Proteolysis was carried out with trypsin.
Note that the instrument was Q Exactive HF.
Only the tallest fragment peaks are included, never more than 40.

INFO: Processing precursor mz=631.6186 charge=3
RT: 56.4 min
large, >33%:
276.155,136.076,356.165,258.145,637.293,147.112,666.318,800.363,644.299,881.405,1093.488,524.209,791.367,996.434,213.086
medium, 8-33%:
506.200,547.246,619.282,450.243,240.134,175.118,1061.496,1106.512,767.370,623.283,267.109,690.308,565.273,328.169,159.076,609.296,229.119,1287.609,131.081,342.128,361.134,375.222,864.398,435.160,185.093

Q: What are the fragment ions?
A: 175.118 (y1); 450.243 (y3); 565.273 (y4); 666.318 (y5); 767.370 (y6); 881.405 (y7); 996.434 (y8); 1093.488 (y9); 547.246 (y9++); 267.109 (b2); 524.209 (b5); 637.293 (b6); 800.363 (b7); 864.398 (y7-NH3); 435.160 (b4-H2O); 506.200 (b5-H2O); 619.282 (b6-H2O); 609.296 (a6); 185.093 (int PD-CO); 213.086 (int PD); 136.076 (immonium Y)

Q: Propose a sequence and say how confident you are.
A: EHEGAIYPDNTTDFQR - 99%

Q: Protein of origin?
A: Ceruloplasmin (CP, P00450), residues 129 to 144.

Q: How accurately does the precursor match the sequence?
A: From the calculated m/z, 631.6185, an error of +0.2 ppm follows.

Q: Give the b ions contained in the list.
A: b2, b5, b6 and b7.

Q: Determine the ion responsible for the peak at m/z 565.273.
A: Identity of m/z 565.273: y4 - the last 4 residues (DFQR), charge 1+.